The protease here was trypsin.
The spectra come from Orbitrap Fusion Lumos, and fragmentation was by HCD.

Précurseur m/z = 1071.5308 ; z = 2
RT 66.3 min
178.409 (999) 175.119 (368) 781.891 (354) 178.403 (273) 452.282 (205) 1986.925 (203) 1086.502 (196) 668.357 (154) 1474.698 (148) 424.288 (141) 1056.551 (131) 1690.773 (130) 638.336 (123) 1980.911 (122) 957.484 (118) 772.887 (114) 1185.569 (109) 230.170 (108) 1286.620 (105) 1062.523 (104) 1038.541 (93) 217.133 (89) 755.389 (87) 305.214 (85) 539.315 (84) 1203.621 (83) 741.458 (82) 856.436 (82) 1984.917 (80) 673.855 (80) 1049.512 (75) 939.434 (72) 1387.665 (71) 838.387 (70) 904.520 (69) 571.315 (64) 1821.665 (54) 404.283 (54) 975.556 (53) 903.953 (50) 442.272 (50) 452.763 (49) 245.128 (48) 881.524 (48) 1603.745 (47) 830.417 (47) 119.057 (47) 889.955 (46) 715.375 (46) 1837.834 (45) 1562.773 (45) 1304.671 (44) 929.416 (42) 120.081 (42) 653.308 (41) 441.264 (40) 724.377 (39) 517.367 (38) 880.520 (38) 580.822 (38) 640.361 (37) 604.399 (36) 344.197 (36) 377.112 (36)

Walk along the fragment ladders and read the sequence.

The precursor is at m/z 1071.5308, its charge is 2+, and its neutral mass is 2141.047 Da.

y series read C-terminus first; origin at water plus a proton (19.018):
y1 175.119: +156.101 = R
y? 653.308: +478.189 = a gap, left open
y? 838.387: +185.079 = a gap, perhaps A + N, or G + Q
y? 939.434: +101.047 = T
y? 1086.502: +147.068 = F
y? 1185.569: +99.067 = V
y? 1286.620: +101.051 = T
y? 1387.665: +101.045 = T
y? 1474.698: +87.033 = S
y? 1603.745: +129.047 = E
y? 1690.773: +87.028 = S
From the last y ion up to MH+: 451.28 = F with the terminal +304.21

Here is the b series, read from the N-terminus and starting from a proton (1.007):
b1 452.282: +451.275 = F with the terminal +304.21
b2 539.315: +87.033 = S
b3 668.357: +129.042 = E
b4 755.389: +87.032 = S
b5 856.436: +101.047 = T
b6 957.484: +101.048 = T
b7 1056.551: +99.067 = V
b8 1203.621: +147.070 = F
b9 1304.671: +101.050 = T

These singly charged ions give only part of the sequence: [+304.2071]-FSESTTVFT[185.079][478.189]R.

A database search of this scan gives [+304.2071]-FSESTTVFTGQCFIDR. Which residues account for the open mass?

185.079: GQ, 185.080 by calculation
478.189: CFID, 478.189 by calculation
Whole peptide: calculated 2141.042 Da, measured 2141.047.

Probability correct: 99%
Peaks accounted for: 175.119 [y1 +R] | 653.308 [y5] | 838.387 [y7 +GQ] | 939.434 [y8 +T] | 1086.502 [y9 +F] | 1185.569 [y10 +V] | 1286.620 [y11 +T] | 1387.665 [y12 +T] | 1474.698 [y13 +S] | 1603.745 [y14 +E] | 1690.773 [y15 +S] | 452.282 [b1 +[+304.2071]-F] | 539.315 [b2 +S] | 668.357 [b3 +E] | 755.389 [b4 +S] | 856.436 [b5 +T] | 957.484 [b6 +T] | 1056.551 [b7 +V] | 1203.621 [b8 +F] | 1304.671 [b9 +T] | 1038.541 [b7-H2O] | 424.288 [a1] | 640.361 [a3] | 1062.523 [p-H2O++] | 120.081 [F immonium] | 305.214 [whole tag]